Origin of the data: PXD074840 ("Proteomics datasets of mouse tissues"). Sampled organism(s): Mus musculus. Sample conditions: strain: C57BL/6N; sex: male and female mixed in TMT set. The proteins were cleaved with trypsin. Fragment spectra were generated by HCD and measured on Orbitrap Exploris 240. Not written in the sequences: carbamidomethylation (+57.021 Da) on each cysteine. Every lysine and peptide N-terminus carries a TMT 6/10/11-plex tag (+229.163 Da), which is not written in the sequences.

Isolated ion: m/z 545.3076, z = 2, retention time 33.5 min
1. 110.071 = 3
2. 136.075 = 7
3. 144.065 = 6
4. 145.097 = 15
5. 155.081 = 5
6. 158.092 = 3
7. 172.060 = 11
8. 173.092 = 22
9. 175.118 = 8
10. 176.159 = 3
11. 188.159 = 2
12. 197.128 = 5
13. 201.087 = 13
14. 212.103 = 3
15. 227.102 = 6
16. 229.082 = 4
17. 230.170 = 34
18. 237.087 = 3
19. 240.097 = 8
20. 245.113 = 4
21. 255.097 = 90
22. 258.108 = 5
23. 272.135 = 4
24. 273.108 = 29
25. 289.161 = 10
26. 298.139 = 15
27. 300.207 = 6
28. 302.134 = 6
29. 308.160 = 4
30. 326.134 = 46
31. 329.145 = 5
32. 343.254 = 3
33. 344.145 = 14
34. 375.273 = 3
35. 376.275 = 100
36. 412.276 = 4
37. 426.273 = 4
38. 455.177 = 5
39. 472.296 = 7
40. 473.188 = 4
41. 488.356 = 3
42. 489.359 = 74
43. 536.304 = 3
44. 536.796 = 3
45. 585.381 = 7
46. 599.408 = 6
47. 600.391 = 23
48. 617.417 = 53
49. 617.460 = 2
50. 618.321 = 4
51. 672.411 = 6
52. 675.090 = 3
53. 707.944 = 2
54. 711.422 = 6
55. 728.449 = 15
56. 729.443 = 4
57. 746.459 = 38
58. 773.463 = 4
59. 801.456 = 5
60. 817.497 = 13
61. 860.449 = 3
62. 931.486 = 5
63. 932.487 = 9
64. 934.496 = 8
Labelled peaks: 175.118 is y_1 | 289.161 is y_2 | 618.321 is y_5 | 343.254 is b_1 | 472.296 is b_2 | 585.381 is b_3 | 672.411 is b_4 | 801.456 is b_5 | 158.092 is y_1-NH3 | 272.135 is y_2-NH3 | 773.463 is a_5 | 536.304 is prec-H2O++ | 536.796 is prec-NH3++ | 230.170 is tag ion
Proposed peptide: LELSENR
Match confidence: 90%
PTMs: only the fixed ones
Calculated mass: 1088.6029 Da
Backbone bonds with an ion: 6 of 6
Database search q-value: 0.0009